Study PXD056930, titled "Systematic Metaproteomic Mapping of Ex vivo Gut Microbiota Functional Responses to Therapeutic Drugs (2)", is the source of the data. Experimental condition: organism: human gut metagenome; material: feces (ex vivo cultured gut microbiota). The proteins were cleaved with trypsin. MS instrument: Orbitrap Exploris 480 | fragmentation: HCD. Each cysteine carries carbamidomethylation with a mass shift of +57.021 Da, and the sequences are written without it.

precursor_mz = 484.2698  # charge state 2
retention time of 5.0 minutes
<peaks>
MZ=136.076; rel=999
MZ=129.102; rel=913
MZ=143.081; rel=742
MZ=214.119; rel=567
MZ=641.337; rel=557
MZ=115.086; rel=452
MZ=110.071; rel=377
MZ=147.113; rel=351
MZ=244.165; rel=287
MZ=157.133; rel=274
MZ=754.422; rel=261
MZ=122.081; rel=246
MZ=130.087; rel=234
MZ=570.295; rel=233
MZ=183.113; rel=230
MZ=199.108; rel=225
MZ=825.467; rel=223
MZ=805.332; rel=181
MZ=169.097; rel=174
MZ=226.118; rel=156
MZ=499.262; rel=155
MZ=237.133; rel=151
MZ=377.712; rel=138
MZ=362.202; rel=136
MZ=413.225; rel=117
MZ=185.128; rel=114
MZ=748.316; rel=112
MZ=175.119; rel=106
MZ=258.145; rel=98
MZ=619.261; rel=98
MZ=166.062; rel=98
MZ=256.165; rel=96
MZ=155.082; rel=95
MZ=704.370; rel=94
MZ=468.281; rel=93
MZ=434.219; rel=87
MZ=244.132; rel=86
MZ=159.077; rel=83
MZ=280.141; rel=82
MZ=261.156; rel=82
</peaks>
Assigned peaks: 147.11 (y1), 362.20 (y3), 499.26 (y4), 570.30 (y5), 641.34 (y6), 754.42 (y7), 377.71 (y7++), 825.47 (y8), 413.23 (y8++), 143.08 (b2), 214.12 (b3), 129.10 (y1-H2O), 130.09 (y1-NH3), 258.15 (y2-NH3), 115.09 (a2), 157.13 (int AL-CO), 185.13 (int AL), 256.17 (int AAL), 280.14 (int AAH), 110.07 (imm H)
Top hit: AAALAAHSQK
Match confidence: very high, 99%
Not ruled out: none
Elemental formula: C41H70N14O13; Monoisotopic mass: 966.5247 Da; Precursor error: +0.4 ppm; Share of listed intensity explained: 62%; Backbone bonds with an ion: 7 of 9; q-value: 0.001; Order not shown by the fragments: S8-Q9